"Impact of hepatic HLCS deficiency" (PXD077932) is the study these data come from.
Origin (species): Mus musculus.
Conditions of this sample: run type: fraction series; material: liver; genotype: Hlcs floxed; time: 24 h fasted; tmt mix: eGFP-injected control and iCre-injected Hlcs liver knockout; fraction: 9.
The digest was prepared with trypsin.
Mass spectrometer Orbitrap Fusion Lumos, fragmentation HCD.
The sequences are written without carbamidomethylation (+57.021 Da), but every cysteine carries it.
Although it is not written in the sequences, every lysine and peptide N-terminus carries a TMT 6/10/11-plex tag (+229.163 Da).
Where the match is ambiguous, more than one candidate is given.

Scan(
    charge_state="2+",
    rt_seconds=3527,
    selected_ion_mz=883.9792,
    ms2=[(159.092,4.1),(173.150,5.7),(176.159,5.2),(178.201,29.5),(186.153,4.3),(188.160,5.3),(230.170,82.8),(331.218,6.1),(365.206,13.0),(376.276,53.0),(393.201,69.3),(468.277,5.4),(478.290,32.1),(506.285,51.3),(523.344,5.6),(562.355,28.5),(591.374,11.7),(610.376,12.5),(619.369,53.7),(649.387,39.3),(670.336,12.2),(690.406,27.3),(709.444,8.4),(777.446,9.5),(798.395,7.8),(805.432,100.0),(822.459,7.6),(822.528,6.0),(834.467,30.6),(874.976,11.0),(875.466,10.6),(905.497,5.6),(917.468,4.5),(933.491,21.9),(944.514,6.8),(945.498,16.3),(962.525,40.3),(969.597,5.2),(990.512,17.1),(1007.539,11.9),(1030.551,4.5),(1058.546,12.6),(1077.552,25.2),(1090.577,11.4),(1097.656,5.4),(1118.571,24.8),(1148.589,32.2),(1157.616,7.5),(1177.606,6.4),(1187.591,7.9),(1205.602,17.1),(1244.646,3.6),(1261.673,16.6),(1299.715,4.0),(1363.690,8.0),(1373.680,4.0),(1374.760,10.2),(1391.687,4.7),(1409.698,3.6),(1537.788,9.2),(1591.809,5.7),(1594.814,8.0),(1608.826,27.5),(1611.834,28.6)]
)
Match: M(+31.99)LLADQGQSWK (good)
Theoretical neutral mass: 1765.9439 Da
Mass error: -0.0 ppm
Neutral mass: 1765.944 Da
Residues whose order the peaks leave open: none
Fragment annotation:
mz,ion
159.092,immonium W
230.170,intact tag
365.206,a1
376.276,y1
393.201,b1
478.290,a2
506.285,b2
562.355,y2
591.374,a3
619.369,b3
649.387,y3
690.406,b4
777.446,y4
805.432,b5
834.467,y5
874.976,precursor-H2O²⁺
875.466,precursor-NH3²⁺
905.497,a6
933.491,b6
944.514,y6-H2O
945.498,y6-NH3
962.525,y6
990.512,b7
1077.552,y7
1090.577,a8
1118.571,b8
1148.589,y8
1177.606,a9
1187.591,b9-H2O
1205.602,b9
1244.646,y9-NH3
1261.673,y9
1363.690,a10
1373.680,b10-H2O
1374.760,y10
1391.687,b10